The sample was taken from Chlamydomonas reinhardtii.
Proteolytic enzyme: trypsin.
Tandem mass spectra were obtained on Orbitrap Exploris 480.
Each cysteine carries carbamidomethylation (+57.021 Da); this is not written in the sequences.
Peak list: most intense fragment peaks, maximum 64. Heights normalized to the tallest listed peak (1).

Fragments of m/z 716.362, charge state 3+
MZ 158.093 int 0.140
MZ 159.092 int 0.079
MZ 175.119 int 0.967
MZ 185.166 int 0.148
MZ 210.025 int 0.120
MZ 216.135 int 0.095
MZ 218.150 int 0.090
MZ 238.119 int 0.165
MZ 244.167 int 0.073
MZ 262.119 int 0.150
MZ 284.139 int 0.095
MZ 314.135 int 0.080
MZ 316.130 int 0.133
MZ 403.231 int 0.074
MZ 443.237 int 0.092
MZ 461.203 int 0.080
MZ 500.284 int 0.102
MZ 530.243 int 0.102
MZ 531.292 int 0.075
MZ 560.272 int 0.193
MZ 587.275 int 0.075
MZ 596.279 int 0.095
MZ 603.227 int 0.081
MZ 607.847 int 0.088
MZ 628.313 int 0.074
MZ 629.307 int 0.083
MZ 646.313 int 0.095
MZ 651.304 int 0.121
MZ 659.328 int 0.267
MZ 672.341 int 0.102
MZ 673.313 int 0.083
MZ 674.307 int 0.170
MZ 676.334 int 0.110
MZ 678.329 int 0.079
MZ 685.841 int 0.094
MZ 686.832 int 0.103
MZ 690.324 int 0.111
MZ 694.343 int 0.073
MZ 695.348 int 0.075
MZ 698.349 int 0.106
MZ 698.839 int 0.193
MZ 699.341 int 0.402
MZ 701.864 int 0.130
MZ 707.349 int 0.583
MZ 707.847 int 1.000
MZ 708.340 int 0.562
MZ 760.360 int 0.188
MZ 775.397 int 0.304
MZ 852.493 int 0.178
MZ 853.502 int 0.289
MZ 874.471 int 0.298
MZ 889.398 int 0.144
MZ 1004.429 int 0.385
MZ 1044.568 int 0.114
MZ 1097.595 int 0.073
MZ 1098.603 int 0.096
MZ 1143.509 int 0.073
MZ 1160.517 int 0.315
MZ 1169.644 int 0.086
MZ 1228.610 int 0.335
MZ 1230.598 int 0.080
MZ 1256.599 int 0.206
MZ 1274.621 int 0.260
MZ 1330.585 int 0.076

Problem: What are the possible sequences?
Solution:
  SKPSEFVVIGVDENDQNAAK (confidence 0.99)

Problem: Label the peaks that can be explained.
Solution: 218.150 y2, 403.231 y4, 531.292 y5, 646.313 y6, 760.360 y7, 889.398 y8, 1004.429 y9, 1160.517 y11, 686.832 y13^2, 216.135 b2, 676.334 b6, 775.397 b7, 874.471 b8, 1044.568 b10, 628.313 y6-H2O, 1143.509 y11-NH3, 1256.599 y12-NH3, 678.329 y13-NH3^2, 685.841 b13-NH3^2, 314.135 internal-PSE, 461.203 internal-PSEF, 560.272 internal-PSEFV

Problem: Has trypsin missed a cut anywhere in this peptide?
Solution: Zero missed sites.

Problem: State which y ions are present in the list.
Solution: y2, y4, y5, y6, y7, y8, y9, y11 and y13.